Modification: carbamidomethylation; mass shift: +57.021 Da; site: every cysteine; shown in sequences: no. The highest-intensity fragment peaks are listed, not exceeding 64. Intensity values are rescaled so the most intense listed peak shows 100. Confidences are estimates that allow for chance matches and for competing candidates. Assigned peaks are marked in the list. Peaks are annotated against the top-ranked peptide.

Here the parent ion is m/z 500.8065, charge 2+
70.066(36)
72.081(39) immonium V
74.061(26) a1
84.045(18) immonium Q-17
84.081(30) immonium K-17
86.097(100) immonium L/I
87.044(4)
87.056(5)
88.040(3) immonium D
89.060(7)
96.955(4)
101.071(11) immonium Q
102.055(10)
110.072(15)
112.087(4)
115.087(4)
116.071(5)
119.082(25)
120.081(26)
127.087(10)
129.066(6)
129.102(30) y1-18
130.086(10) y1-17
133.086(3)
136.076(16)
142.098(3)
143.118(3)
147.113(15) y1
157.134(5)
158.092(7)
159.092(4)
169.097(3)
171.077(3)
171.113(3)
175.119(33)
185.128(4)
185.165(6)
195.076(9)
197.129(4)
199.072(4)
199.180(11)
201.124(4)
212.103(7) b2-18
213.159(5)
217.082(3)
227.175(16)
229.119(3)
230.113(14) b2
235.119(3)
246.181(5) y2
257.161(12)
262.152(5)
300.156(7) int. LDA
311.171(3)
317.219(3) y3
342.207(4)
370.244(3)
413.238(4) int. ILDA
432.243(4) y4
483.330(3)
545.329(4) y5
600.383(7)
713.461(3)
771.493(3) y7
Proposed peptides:
* TQLILDAVK 0.99
Calculated mass: 999.5964 Da; Bond coverage: 6 of 8; Measured neutral mass: 999.598 Da; Residues the ladder does not order: T1-Q2

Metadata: The digesting enzyme was trypsin. Fragmentation used: HCD.